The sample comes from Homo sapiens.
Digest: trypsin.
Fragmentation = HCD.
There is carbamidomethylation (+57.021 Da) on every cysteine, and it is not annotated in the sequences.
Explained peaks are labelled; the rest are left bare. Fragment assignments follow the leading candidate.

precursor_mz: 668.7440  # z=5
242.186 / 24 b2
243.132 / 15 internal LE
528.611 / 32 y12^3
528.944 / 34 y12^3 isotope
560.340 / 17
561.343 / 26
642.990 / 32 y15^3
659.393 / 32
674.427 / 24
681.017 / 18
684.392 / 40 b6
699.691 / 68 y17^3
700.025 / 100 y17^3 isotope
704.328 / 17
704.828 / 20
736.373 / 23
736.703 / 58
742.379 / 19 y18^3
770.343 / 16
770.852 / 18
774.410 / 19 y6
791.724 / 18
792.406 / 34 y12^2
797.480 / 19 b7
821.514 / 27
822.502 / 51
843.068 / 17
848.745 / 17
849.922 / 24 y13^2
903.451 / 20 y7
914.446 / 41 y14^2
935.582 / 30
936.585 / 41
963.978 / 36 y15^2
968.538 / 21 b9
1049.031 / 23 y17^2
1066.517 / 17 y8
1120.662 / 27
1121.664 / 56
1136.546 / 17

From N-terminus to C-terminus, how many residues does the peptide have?
Peptide length = 28 residues.

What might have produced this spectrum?
LKLEAELGNM(+15.99)QGLVEDFKNKYEDEINKR - 99%

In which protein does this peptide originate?
Keratin, type II cytoskeletal 8 (KRT8, P05787), residues 159 to 186.

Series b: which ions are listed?
b2, b6, b7 and b9.

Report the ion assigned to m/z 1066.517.
At m/z 1066.517 the ion is y8, which denotes the last 8 residues (YEDEINKR), charge 1+.

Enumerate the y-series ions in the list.
y6, y7, y8, y12, y13, y14, y15, y17 and y18.